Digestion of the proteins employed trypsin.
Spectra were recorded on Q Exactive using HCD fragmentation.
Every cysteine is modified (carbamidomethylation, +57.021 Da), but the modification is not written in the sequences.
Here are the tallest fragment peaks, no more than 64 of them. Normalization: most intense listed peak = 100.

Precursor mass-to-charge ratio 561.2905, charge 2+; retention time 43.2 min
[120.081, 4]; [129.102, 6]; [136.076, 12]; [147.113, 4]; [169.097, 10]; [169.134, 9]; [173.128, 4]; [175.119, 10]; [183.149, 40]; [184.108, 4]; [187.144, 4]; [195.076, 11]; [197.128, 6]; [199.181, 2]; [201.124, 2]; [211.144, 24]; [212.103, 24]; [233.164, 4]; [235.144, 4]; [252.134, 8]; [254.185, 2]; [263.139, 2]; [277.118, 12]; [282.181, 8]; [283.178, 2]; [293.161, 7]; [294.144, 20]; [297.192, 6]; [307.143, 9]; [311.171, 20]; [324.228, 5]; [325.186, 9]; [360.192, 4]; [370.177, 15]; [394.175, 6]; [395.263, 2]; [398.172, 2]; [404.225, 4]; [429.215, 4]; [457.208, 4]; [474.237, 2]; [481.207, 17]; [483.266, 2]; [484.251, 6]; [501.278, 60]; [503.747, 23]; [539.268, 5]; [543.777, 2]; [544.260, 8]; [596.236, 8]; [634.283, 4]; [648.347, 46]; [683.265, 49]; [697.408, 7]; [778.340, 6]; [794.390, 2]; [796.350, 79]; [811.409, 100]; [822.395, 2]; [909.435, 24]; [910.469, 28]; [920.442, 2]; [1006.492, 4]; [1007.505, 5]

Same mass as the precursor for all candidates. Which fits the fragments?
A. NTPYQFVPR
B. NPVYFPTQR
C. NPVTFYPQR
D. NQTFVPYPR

B, i.e. NPVYFPTQR. Number of matched b and y ions: 1 for A, 8 for B, 5 for C and 1 for D.

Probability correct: 99%
Labelled peaks: 175.119 -> y1, 404.225 -> y3, 501.278 -> y4, 648.347 -> y5, 811.409 -> y6, 212.103 -> b2, 311.171 -> b3, 474.237 -> b4, 483.266 -> y4-H2O, 484.251 -> y4-NH3, 794.390 -> y6-NH3, 195.076 -> b2-NH3, 293.161 -> b3-H2O, 294.144 -> b3-NH3, 457.208 -> b4-NH3, 184.108 -> a2, 283.178 -> a3, 169.134 -> internal PV-CO, 197.128 -> internal PV, 235.144 -> internal VY-CO, 263.139 -> internal VY, 360.192 -> internal PVY, 120.081 -> F immonium, 136.076 -> Y immonium